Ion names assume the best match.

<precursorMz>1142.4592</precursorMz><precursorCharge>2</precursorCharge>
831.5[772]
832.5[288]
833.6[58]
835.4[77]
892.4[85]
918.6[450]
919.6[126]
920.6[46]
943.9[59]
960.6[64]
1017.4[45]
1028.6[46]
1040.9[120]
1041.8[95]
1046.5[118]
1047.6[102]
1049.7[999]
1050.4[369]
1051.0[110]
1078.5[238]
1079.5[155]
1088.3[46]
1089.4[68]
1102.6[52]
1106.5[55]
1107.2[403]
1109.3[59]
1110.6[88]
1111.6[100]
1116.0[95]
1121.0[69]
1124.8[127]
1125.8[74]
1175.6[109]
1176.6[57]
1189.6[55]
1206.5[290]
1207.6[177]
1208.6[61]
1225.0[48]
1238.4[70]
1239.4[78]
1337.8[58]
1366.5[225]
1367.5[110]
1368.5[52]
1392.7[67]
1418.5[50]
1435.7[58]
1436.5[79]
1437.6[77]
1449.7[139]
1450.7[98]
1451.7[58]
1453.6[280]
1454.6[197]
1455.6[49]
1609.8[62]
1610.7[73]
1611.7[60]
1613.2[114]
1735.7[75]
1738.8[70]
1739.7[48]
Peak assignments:
m/z 831.5: y7
m/z 918.6: y8
m/z 1046.5: y9
m/z 1206.5: y10
m/z 1392.7: y11
m/z 1449.7: y12
m/z 1609.8: y13
m/z 1738.8: y14
m/z 1049.7: y17++
m/z 1107.2: y18++
m/z 835.4: b7
m/z 892.4: b8
m/z 1078.5: b9
m/z 1238.4: b10
m/z 1366.5: b11
m/z 1453.6: b12
m/z 1735.7: b15
m/z 1028.6: y9-H2O
m/z 1189.6: y10-NH3
m/z 1435.7: b12-H2O
m/z 1436.5: b12-NH3
m/z 1050.4: a9
m/z 832.5: y7 isotope
m/z 919.6: y8 isotope
m/z 1079.5: b9 isotope
m/z 1207.6: y10 isotope
m/z 1367.5: b11 isotope
m/z 1437.6: b12-NH3 isotope
m/z 1450.7: y12 isotope
m/z 1454.6: b12 isotope
m/z 1610.7: y13 isotope
m/z 1739.7: y14 isotope
ID: ADPDFEC[+57.0215]GWC[+57.0215]QSPGQC[+57.0215]TLR (99%)
Mods: carbamidomethylation on C7, carbamidomethylation on C10 and carbamidomethylation on C16 | Chemical formula: C94H138N28O33S3 | Calculated monoisotopic mass: 2282.9143 Da | Error: -4.6 ppm | Protein's organism: Mus musculus | Stretches of unproven order: P3-F5, P13-Q15, C16-R19

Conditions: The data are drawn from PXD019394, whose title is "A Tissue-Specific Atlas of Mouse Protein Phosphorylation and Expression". Source species: Mus musculus. Recorded for this sample: run type: fraction series; material: brain; extract: whole proteome, in-gel tryptic digest; fraction: 3. Proteolysis: trypsin. Fragmentation: CID; instrument: LTQ Orbitrap. Expect fragment mass errors of up to 0.5 m/z.